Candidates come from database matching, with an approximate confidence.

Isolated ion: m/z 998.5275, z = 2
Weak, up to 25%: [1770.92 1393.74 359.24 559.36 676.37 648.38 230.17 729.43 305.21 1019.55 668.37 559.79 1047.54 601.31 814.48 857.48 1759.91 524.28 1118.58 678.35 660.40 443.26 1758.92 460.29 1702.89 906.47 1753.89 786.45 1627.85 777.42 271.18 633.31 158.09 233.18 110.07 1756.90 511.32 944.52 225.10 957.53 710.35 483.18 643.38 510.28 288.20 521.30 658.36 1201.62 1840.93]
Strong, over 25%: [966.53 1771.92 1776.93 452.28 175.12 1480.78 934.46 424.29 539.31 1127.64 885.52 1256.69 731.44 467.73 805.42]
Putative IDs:
#1 [+304.2071]-FSHEEIAM[+15.9949]ATVTALR (0.99)
Taxon: Homo sapiens
Measured neutral mass: 1995.040 Da
Fragment ions: 110.07 [immonium H], 158.09 [y1-17], 175.12 [y1], 225.10 [internal SH], 271.18 [y2-17], 288.20 [y2], 305.21 [whole tag], 359.24 [y3], 424.29 [a1], 443.26 [y4-17], 452.28 [b1], 460.29 [y4], 483.18 [internal SHEE], 511.32 [a2], 521.30 [b2-18], 539.31 [b2], 559.36 [y5], 559.79 [b7(2+)], 633.31 [b8(2+)], 643.38 [y6-17], 648.38 [a3], 658.36 [b3-18], 660.40 [y6], 676.37 [b3], 710.35 [b10-18(2+)], 731.44 [y7], 777.42 [a4], 805.42 [b4], 814.48 [y8-64], 885.52 [y9-64], 906.47 [a5], 934.46 [b5], 966.53 [precursor-64(2+)], 1019.55 [a6], 1047.54 [b6], 1118.58 [b7], 1127.64 [y11-64], 1201.62 [b8-64], 1256.69 [y12-64], 1393.74 [y13-64], 1480.78 [y14-64]

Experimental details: Source organism: Homo sapiens. Experimental condition: strain: PC3; fraction: 12. Protease for the digest: trypsin. Acquisition details: instrument Q Exactive, fragmentation HCD.